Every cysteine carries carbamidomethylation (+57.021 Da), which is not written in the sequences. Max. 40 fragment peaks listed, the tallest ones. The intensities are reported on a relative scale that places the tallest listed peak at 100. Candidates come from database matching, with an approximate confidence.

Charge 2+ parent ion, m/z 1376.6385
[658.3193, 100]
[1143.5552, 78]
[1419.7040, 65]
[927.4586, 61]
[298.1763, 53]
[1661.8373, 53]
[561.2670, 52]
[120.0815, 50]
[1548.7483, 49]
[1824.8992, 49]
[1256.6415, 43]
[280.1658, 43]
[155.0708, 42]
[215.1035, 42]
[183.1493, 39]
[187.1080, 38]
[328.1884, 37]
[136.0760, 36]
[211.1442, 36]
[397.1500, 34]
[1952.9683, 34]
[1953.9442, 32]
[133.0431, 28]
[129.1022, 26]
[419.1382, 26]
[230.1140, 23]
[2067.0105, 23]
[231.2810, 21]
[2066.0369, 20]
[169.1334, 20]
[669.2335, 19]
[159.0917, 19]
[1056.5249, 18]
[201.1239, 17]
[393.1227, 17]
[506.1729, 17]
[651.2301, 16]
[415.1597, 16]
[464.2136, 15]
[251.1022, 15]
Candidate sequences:
- EFCSYLQYLEYLSQNRPPPNAY, 0.99
Mods: only the fixed ones
Calculated mass: 2751.2639 Da
Precursor error: -0.5 ppm
Matched intensity: 55%
Backbone bonds with an ion: 12 of 21
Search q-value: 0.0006
Species: Homo sapiens
Observed mass: 2751.262 Da
Cleavage: one end was not made by the enzyme
Order taken from the database: E1-Y5, Q14-R16, P19-Y22
Annotation:
ion	m/z
immonium F	120.0815
immonium C(cam)	133.0431
immonium Y	136.0760
int(LS)	201.1239
int(SY)	251.1022
b3-18	419.1382
y4	464.2136
b4-18	506.1729
y5	561.2670
y6	658.3193
b5-18	669.2335
y9	1056.5249
y10	1143.5552
y11	1256.6415
y12	1419.7040
y13	1548.7483
y14	1661.8373
y15	1824.8992
y16	1952.9683
y17	2066.0369

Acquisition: Species sampled: Homo sapiens. Experimental condition: strain: MDA-MB-468; material: cell lysate; extract: anti-Flag immunopurification, on-bead digest. Cleaved with trypsin. Acquisition: HCD on Q Exactive Plus.